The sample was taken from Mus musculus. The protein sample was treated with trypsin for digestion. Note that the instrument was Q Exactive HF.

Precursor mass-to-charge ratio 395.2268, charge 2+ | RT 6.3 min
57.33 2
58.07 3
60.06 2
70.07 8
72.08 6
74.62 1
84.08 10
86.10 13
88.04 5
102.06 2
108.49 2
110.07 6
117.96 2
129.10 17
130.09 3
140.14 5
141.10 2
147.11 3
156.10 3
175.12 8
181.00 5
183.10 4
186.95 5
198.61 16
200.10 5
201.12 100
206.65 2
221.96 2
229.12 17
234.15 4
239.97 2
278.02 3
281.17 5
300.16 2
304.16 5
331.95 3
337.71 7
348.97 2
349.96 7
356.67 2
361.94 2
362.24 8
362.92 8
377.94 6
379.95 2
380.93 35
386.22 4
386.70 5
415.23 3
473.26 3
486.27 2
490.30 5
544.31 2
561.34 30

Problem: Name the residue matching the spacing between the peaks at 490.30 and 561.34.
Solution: Spacing 71.04 -> alanine (A), residue mass 71.04.

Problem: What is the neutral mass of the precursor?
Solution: Take the m/z, subtract 1.00728, multiply what remains by 2, and you get 788.439 Da.

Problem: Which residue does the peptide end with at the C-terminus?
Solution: K, that is, lysine.

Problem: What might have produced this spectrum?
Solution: DIAQKSK
P(correct): 99%

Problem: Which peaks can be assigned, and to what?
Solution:
147.11,y1
234.15,y2
362.24,y3
490.30,y4
561.34,y5
281.17,y5^2
337.71,y6^2
229.12,b2
300.16,b3
129.10,y1-H2O
130.09,y1-NH3
544.31,y5-NH3
88.04,a1
201.12,a2
386.22,precursor-H2O^2
200.10,AQ internal
415.23,AQKS internal
84.08,K-NH3 immonium
86.10,L/I immonium

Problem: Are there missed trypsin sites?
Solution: Yes; the enzyme missed 1, after K5.

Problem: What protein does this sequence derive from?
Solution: Keratin, type II cytoskeletal 2 oral (Krt76, Q3UV17), residues 347 to 353; the same sequence is also encoded elsewhere (other genes: 1).